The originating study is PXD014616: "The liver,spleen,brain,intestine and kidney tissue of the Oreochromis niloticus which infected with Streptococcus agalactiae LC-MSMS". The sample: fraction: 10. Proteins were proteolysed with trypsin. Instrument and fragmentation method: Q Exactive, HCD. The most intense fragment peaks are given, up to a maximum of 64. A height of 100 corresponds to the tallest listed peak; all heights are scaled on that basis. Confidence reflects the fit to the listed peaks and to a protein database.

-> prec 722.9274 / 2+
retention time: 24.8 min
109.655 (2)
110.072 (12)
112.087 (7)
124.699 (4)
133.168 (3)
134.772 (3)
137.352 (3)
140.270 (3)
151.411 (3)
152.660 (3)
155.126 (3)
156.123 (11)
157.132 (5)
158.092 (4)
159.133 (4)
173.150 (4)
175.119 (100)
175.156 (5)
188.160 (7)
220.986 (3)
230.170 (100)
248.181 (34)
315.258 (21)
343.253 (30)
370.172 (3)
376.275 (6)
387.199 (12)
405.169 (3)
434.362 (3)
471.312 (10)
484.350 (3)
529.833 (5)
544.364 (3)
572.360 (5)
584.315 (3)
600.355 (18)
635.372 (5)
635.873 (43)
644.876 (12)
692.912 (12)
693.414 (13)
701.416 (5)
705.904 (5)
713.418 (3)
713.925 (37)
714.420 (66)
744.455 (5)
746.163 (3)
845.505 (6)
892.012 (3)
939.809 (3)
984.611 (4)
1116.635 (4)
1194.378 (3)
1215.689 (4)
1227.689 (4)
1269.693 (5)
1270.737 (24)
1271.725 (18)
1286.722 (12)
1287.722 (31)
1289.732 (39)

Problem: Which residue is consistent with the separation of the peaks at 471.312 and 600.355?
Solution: That is a gap of 129.043, so it matches glutamate (E) (residue mass 129.043).

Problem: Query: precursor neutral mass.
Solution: A neutral mass of 1443.840 Da follows from (m/z − 1.00728) × 2.

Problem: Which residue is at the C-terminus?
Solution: Arginine, i.e. R.

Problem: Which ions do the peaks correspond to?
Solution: Imm-R-NH3 at 112.087 | y1-NH3 at 158.092 | y1 at 175.119 | cleaved tag at 230.170 | a1 at 315.258 | b1 at 343.253 | y3-NH3 at 370.172 | y3 at 387.199 | b2 at 471.312 | b5^2 at 529.833 | a3 at 572.360 | b3 at 600.355 | b7^2 at 635.873 | prec-H2O^2 at 713.925 | prec-NH3^2 at 714.420 | y4 at 744.455 | y5 at 845.505 | b7 at 1270.737

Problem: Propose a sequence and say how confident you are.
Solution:
1) (+229.16)-LQETK(+229.16)PDR (confidence 98%)

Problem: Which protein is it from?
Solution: Translationally-controlled tumor protein homolog (TPT1, A0A669E4T6), residues 101 to 108.